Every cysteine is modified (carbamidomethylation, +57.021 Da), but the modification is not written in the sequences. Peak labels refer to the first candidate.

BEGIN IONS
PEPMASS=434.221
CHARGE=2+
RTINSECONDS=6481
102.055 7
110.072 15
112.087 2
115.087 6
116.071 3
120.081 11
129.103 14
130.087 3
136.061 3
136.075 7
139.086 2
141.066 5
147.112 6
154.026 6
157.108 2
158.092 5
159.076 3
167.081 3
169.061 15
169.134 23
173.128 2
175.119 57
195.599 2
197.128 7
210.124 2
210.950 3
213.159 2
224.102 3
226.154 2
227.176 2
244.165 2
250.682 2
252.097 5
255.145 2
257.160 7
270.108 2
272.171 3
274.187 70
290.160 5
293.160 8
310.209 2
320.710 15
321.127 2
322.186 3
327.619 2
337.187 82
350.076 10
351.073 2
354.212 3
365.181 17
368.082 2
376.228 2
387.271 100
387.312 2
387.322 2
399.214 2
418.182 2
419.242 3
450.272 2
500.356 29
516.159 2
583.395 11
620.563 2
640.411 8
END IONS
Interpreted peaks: 102.055: a1 | 112.087: imm. R-NH3 | 157.108: y1-H2O | 158.092: y1-NH3 | 159.076: a2 | 169.061: b2-H2O | 175.119: y1 | 213.159: int IV | 227.176: int LI | 250.682: y4++ | 257.160: y2-NH3 | 270.108: b3-H3PO4 | 274.187: y2 | 320.710: y6-H3PO4++ | 350.076: b3-H2O | 368.082: b3 | 387.271: y3 | 500.356: y4 | 583.395: y5-H3PO4 | 640.411: y6-H3PO4
Proposed peptides:
* EGT(+79.97)LIVR (very strong)
Modified residues: phosphorylation on T3
Calculated mass: 866.4263 Da
Explained intensity: 55%

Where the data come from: The specimen is from Homo sapiens. Experimental condition: health: multiple myeloma; strain: AMO-1; extract: phosphopeptide enrichment (Fe3+-IMAC). Proteolysis was carried out with trypsin. Precursors were fragmented using HCD; instrument: Q Exactive Plus.